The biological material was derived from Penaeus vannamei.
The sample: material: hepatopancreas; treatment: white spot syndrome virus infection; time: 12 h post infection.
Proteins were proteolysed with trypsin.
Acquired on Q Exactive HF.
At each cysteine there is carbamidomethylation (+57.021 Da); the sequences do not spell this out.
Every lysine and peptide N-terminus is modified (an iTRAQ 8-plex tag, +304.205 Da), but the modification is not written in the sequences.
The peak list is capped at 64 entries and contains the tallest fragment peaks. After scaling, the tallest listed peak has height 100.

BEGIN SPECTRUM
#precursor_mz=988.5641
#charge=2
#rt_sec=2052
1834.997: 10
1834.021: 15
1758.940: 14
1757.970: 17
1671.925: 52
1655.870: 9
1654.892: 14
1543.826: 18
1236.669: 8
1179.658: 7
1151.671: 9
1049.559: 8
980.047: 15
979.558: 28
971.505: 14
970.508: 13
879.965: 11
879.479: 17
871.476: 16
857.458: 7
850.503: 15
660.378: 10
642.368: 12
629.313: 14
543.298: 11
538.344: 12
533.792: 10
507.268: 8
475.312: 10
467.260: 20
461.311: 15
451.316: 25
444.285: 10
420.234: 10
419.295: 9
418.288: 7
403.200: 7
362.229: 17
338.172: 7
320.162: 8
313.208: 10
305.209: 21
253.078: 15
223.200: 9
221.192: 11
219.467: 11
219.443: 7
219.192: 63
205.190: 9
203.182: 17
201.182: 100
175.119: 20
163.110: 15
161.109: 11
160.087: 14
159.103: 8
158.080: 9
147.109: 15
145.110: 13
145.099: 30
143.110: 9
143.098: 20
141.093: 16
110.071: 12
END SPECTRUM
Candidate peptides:
1. RFIEESIGTTSK (99%)
Modifications: only the fixed ones
Formula: C73[13C]14H146N22[15N]2O27
Precursor error: -3.2 ppm
Explained intensity: 14%
Cleavages seen: 6 of 11
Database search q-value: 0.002
Interpreted peaks: 451.316 is y1, 538.344 is y2, 461.311 is b1, 850.503 is b4, 533.792 is b6²⁺, 1179.658 is b7, 1049.559 is b6-NH3, 1151.671 is a7, 980.047 is prec-NH3²⁺, 305.209 is whole tag